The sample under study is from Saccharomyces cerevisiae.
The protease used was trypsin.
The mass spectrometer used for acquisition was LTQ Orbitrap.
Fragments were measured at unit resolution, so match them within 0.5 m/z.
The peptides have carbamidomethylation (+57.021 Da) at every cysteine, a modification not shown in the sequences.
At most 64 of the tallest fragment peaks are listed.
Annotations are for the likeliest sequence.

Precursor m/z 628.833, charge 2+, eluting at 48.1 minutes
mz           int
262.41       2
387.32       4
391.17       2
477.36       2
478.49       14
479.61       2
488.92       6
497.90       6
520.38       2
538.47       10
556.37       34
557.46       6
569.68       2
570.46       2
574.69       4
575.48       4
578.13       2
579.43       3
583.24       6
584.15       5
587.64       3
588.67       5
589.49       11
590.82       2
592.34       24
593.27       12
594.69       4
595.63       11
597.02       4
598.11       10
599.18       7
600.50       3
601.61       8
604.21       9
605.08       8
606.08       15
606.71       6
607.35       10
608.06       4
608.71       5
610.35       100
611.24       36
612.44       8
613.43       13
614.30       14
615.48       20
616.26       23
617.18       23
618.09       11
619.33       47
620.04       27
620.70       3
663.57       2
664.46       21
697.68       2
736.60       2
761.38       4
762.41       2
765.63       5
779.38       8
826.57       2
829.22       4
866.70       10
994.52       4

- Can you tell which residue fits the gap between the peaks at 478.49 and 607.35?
  The residue mass of glutamate (E) is 129.04, which matches the gap of 128.86.

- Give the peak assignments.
  y4	478.49
y5 +E	607.35
y6 +G	664.46
y8 +TT	866.70
y9 +Q	994.52
y9^2	497.90
y10^2 +Y	579.43
b3 +VYQ	391.17
b7	779.38
b7-H2O	761.38
parent-H2O^2	619.33
y4 iso1	479.61

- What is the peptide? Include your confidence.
  1) VYQTTGEPLSR(+6) | 99%

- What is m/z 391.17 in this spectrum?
  You are looking at b3 at m/z 391.17, which corresponds to the first 3 residues (VYQ), charge 1+.